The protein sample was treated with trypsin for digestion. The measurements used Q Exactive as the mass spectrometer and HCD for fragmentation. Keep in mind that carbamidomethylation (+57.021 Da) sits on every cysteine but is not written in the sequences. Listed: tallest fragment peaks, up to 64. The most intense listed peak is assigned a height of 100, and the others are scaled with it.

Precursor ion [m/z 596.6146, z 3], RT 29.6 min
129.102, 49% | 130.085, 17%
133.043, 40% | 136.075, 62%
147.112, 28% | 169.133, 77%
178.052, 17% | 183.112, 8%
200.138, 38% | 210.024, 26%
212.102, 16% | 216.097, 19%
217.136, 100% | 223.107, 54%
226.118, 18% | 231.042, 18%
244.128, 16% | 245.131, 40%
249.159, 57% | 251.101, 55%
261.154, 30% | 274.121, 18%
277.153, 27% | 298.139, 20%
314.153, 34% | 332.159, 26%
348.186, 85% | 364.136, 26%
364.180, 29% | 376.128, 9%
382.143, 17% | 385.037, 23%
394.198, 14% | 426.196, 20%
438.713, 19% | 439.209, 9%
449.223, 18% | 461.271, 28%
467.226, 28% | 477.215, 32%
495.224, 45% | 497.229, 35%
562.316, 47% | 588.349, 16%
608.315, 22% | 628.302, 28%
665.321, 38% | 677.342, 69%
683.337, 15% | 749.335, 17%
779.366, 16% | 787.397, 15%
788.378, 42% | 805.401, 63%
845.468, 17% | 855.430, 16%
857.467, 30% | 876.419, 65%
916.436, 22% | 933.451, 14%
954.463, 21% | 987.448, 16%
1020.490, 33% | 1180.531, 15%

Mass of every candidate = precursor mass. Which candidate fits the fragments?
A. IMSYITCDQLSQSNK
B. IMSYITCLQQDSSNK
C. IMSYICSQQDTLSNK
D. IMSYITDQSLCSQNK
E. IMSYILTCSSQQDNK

C: IMSYICSQQDTLSNK.

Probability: 99%
Identified fragments:
mz,ion
129.102,y1-H2O
130.085,y1-NH3
133.043,immonium C(cam)
136.075,immonium Y
147.112,y1
216.097,int. SQ
217.136,a2
223.107,int. SY-CO
244.128,y2-NH3
245.131,b2
249.159,int. YI-CO
251.101,int. SY
261.154,y2
274.121,int. IC
277.153,int. YI
314.153,b3-H2O
332.159,b3
348.186,y3
376.128,int. CSQ
382.143,int. MSY
394.198,y7-H2O^2+
461.271,y4
467.226,a4
477.215,b4-H2O
495.224,b4
562.316,y5
608.315,b5
677.342,y6
787.397,y7-H2O
788.378,y7-NH3
805.401,y7
916.436,y8-NH3
933.451,y8
1020.490,y9
1180.531,y10